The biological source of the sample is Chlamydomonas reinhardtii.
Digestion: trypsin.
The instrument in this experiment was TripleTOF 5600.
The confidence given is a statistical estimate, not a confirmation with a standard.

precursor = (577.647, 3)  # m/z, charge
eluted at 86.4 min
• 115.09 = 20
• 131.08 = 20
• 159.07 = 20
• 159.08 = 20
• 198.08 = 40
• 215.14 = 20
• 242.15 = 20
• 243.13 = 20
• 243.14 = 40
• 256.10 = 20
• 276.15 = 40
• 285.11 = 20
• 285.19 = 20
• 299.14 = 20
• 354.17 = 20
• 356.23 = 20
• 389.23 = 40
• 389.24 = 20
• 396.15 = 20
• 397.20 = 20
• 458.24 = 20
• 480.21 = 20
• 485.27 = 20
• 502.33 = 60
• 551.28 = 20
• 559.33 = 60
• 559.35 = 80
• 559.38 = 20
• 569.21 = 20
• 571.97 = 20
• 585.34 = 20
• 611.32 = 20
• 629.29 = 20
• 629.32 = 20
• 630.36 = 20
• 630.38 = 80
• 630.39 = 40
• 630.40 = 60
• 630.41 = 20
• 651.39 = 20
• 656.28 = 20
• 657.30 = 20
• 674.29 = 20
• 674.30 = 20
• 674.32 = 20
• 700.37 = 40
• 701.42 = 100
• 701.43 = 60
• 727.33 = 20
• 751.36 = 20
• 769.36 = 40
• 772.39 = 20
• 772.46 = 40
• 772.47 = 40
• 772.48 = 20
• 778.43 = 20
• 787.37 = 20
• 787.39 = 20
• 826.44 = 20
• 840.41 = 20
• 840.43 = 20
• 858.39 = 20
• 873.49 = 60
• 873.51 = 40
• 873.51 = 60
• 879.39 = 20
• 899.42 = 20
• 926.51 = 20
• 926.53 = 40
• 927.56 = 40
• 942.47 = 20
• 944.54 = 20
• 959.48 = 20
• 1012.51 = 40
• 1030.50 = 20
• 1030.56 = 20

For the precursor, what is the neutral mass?
1729.919 Da [(m/z − 1.00728) × 3].

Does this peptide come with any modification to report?
No, nothing to report.

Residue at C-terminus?
That is lysine (K).

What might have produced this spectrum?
{"GTGSELELATAAAGILEK": "high, 99%"}

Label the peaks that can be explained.
701.42 is y7, 559.35 is y5, 502.33 is y4, 630.39 is y6, 769.36 is b8-H2O, 772.46 is y8, 873.51 is y9, 926.53 is y10-H2O, 1012.51 is b11-H2O, 131.08 is a2, 159.08 is b2, 389.24 is y3, 571.97 is parent-NH3 3+, 656.28 is b7-H2O, 674.30 is b7, 778.43 is y16-NH3 2+, 787.39 is b8, 840.41 is b9-H2O, 944.54 is y10, 959.48 is b10, 1030.50 is b11

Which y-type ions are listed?
y3, y4, y5, y6, y7, y8, y9 and y10.

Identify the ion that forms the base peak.
Assignment for m/z 701.42: y7, i.e. the last 7 residues (AAGILEK), charge 1+.